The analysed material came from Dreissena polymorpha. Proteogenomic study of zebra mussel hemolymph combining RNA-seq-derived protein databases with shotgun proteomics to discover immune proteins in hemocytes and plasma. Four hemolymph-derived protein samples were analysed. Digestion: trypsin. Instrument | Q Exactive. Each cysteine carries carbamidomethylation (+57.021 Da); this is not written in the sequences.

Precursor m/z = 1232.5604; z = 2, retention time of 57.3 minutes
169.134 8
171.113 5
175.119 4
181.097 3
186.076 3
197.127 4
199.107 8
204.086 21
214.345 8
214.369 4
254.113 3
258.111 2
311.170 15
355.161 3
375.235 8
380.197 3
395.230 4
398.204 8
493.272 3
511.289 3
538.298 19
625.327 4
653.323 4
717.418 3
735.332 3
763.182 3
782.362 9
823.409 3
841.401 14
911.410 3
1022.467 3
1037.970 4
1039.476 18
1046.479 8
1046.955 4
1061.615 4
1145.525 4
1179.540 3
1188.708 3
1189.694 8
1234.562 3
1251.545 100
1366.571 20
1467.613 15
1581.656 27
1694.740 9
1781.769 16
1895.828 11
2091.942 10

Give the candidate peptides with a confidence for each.
SSPTPVNSLNTDPDQEEDYSLR
Posterior probability: 99%

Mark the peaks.
169.13 internal-PV-CO, 171.11 internal-PT-CO, 175.12 y1, 181.10 internal-PT-H2O, 197.13 internal-PV, 199.11 internal-PT, 254.11 b3-H2O, 311.17 internal-PVN, 355.16 b4-H2O, 375.24 y3, 395.23 internal-PTPV, 398.20 internal-PVNS, 511.29 internal-PVNSL, 538.30 y4, 625.33 internal-PVNSLN, 653.32 y5, 782.36 y6, 911.41 y7, 1037.97 y18-NH3²⁺, 1039.48 y8, 1046.48 y18²⁺, 1145.53 y20²⁺, 1251.55 y10, 1366.57 y11, 1467.61 y12, 1581.66 y13, 1694.74 y14, 1781.77 y15, 1895.83 y16, 2091.94 y18